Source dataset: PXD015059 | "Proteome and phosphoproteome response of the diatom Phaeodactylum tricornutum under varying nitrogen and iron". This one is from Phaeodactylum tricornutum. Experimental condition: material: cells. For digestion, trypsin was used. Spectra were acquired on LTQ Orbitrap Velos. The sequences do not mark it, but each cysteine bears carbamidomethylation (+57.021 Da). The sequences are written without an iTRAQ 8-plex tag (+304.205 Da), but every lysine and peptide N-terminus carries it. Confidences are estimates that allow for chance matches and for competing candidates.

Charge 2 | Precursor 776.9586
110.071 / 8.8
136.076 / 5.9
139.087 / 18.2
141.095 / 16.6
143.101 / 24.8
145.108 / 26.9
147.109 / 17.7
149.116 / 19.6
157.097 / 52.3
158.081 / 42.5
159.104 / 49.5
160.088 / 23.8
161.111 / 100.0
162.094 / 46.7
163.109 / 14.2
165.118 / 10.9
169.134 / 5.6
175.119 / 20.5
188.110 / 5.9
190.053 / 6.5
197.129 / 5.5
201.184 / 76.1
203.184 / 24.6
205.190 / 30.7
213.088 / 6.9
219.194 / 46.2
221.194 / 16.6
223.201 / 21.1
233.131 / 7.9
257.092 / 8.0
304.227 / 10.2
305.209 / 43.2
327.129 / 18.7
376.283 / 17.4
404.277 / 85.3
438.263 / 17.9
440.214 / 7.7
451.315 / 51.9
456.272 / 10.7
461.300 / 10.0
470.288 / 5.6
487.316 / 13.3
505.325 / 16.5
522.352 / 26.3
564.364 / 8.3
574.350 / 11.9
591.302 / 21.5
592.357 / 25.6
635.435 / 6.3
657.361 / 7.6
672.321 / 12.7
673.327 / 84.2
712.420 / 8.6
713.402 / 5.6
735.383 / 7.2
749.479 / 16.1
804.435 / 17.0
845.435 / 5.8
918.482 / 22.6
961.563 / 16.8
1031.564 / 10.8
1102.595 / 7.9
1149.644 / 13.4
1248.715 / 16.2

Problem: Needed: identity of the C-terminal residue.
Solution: The residue is lysine (K).

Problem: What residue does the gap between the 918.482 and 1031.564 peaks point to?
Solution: A difference of 113.082 is observed; it matches leucine or isoleucine (L/I), residue mass 113.084.

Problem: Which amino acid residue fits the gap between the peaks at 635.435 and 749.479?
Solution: The separation is 114.044, consistent with asparagine (N) at residue mass 114.043.

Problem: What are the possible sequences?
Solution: VTSPDNLAK
Estimated confidence: 0.99
Close rivals: none found

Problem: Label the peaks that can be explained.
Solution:
305.209  whole tag
327.129  internal PDN
376.283  a1
404.277  b1
440.214  internal PDNL
451.315  y1
487.316  b2-H2O
505.325  b2
522.352  y2
564.364  a3
574.350  b3-H2O
592.357  b3
635.435  y3
749.479  y4
804.435  b5
918.482  b6
961.563  y6
1031.564  b7
1102.595  b8
1149.644  y8

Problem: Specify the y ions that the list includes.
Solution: y1, y2, y3, y4, y6 and y8.

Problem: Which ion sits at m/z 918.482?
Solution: The peak at m/z 918.482 comes from b6, that is, the first 6 residues (VTSPDN), charge 1+.

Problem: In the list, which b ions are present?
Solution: b1, b2, b3, b5, b6, b7 and b8.

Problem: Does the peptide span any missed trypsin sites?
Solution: It has none.